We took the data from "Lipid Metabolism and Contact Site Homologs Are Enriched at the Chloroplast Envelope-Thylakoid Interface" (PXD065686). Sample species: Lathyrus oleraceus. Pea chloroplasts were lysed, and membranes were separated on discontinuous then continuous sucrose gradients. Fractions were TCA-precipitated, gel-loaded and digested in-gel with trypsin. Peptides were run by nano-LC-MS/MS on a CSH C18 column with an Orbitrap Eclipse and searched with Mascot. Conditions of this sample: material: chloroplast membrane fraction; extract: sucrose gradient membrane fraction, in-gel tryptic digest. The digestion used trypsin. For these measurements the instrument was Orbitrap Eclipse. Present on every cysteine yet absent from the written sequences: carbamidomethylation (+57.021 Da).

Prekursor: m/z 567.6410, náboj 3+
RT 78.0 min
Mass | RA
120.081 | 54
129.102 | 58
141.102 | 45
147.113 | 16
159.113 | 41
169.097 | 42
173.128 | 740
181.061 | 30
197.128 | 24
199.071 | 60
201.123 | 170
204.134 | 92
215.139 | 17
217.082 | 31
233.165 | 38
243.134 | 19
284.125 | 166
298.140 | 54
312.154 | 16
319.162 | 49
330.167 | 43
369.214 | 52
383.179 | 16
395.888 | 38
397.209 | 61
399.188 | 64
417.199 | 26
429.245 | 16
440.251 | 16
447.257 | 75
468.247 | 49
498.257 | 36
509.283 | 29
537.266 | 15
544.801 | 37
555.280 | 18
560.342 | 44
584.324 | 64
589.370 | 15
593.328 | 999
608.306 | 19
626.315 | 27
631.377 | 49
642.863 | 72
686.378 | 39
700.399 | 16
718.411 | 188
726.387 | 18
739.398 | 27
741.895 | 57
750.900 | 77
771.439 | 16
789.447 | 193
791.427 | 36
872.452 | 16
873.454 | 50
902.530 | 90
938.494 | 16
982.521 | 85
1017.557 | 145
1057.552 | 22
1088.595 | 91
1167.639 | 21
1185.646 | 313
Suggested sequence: SLESVPADLASAIKDGK, very high
Elemental formula: C73H125N19O27
Calculated mass: 1699.8992 Da
Precursor error: +1.1 ppm
Order taken from the database: S1-L2
Fragment annotation: y1-H2O at 129.102; int(PA-CO) at 141.102; y1 at 147.113; int(PA) at 169.097; a2 at 173.128; int(VP) at 197.128; int(ES-H2O) at 199.071; b2 at 201.123; y2 at 204.134; int(LE-CO) at 215.139; int(ES) at 217.082; int(LE) at 243.134; int(PAD) at 284.125; b3-H2O at 312.154; y3 at 319.162; b3 at 330.167; int(PADL) at 397.209; b4-H2O at 399.188; b4 at 417.199; y4-H2O at 429.245; y4 at 447.257; int(PADLA) at 468.247; b5-H2O at 498.257; y10(2+) at 509.283; y11(2+) at 544.801; int(PADLAS) at 555.280; y5 at 560.342; y12-H2O(2+) at 584.324; y12(2+) at 593.328; y6 at 631.377; y13(2+) at 642.863; y14(2+) at 686.378; y7-H2O at 700.399; y7 at 718.411; y15-H2O(2+) at 741.895; y15(2+) at 750.900; y8-H2O at 771.439; y8 at 789.447; y9 at 902.530; y10 at 1017.557; y11 at 1088.595; y12-H2O at 1167.639; y12 at 1185.646